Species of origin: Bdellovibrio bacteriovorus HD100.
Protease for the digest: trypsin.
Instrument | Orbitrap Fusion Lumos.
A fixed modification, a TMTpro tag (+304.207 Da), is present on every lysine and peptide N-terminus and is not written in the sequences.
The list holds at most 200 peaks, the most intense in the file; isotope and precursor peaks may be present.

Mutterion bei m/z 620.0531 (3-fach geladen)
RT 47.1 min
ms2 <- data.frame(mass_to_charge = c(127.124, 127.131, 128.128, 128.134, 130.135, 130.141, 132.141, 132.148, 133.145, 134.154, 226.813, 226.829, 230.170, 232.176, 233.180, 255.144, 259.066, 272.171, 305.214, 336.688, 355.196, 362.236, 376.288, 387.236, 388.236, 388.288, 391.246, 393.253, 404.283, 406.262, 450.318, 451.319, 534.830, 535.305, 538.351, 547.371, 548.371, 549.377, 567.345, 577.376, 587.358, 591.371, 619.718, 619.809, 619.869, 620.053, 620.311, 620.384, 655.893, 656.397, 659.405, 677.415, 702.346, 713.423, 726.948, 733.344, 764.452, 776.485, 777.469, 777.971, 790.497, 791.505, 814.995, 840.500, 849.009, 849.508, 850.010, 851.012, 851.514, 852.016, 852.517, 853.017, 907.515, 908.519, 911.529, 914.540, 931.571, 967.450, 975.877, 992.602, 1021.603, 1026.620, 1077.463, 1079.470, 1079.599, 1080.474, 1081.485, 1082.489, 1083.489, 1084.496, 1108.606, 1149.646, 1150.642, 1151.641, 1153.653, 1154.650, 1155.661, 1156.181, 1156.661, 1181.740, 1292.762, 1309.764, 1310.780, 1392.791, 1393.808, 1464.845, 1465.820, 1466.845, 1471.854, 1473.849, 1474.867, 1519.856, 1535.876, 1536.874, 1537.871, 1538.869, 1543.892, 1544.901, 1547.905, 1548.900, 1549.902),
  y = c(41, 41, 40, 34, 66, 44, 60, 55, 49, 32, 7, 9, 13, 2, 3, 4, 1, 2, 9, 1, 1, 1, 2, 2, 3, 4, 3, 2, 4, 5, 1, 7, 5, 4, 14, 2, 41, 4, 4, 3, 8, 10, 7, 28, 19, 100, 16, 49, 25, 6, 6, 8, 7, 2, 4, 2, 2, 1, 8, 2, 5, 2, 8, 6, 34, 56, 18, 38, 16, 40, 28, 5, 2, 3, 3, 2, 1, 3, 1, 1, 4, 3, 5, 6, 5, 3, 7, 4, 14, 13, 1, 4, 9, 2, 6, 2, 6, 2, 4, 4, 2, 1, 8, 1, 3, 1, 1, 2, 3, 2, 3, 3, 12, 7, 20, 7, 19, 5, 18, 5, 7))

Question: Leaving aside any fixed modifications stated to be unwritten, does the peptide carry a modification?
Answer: No, none to report.

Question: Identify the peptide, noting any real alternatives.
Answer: TETKIEPK, probability 0.99

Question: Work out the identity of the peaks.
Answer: 127.124 = tag reporter, 127.131 = tag reporter, 128.128 = tag reporter, 128.134 = tag reporter, 130.135 = tag reporter, 130.141 = tag reporter, 132.141 = tag reporter, 132.148 = tag reporter, 133.145 = tag reporter, 134.154 = tag reporter, 305.214 = whole tag, 387.236 = y4-NH3++, 406.262 = b1, 451.319 = y1, 534.830 = b4++, 535.305 = b2, 548.371 = y2, 549.377 = y2 M+1, 591.371 = b5++, 620.053 = precursor+++, 620.384 = precursor+++ M+1, 655.893 = b6++, 656.397 = b6++ M+1, 659.405 = y3-H2O, 677.415 = y3, 726.948 = y7++, 776.485 = ETKI internal, 790.497 = y4, 791.505 = y4 M+1, 1181.740 = b5, 1292.762 = b6-H2O, 1310.780 = b6